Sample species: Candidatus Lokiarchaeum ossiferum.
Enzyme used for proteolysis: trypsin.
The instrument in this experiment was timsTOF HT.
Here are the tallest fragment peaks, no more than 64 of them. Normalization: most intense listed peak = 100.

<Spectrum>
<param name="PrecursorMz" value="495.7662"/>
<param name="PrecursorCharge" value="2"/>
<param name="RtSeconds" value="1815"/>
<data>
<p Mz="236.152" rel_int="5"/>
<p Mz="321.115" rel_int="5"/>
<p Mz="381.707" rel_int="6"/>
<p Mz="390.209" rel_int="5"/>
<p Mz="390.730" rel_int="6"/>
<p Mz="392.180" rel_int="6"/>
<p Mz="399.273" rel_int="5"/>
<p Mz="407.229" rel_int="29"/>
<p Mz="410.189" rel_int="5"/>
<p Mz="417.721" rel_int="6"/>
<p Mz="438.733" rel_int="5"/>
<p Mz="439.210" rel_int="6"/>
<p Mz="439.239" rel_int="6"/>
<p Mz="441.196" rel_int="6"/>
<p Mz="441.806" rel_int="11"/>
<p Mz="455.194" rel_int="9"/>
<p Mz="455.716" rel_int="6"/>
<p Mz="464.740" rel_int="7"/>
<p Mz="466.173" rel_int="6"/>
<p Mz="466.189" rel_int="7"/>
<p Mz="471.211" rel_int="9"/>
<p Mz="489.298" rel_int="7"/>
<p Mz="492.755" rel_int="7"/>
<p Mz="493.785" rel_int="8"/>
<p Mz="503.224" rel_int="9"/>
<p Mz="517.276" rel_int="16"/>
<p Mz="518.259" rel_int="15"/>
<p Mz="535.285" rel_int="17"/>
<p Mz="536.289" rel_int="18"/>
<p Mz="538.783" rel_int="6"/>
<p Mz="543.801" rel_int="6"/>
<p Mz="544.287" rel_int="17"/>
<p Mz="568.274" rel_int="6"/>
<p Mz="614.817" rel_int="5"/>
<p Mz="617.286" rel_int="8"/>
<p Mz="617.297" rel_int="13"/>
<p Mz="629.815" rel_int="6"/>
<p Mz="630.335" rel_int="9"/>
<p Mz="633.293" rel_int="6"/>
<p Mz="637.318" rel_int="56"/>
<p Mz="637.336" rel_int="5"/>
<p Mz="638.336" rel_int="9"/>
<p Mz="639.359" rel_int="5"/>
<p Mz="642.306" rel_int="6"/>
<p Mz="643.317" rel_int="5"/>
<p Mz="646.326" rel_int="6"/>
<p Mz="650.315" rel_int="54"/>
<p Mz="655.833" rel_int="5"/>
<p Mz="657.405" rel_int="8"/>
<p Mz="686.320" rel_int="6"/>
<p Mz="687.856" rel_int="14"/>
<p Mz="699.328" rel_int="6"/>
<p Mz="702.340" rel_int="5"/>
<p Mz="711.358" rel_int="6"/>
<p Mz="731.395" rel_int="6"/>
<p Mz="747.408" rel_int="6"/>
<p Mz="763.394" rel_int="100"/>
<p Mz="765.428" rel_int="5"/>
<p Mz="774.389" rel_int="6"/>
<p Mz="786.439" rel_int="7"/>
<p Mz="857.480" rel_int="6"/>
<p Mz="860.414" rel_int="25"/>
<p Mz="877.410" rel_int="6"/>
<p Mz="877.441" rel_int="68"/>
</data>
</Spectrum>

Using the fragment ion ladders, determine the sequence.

Precursor m/z 495.7662 at 2+ works out to 989.518 Da neutral mass.

We read the y series from the C-terminus, starting from water plus a proton (19.018):
y? 407.229: +388.211 = residues left unassigned
y? 535.285: +128.056 = Q
y? 650.315: +115.030 = D
y? 763.394: +113.079 = L/I
y? 877.441: +114.047 = N
Step from the final y ion to the whole peptide (MH+): 113.08 = L/I

These steps get as far as LNLDQ<388.211>, leaving the gaps open. I and L are not distinguished.

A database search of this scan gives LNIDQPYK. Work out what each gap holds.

Gap 388.211 -> PYK (388.211)
Peptide mass: 989.518 Da (calculated).

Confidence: 0.99
Fragment assignments: 407.229 = y3, 535.285 = y4, 650.315 = y5, 763.394 = y6, 877.441 = y7, 517.276 = y4-18, 518.259 = y4-17, 633.293 = y5-17, 860.414 = y7-17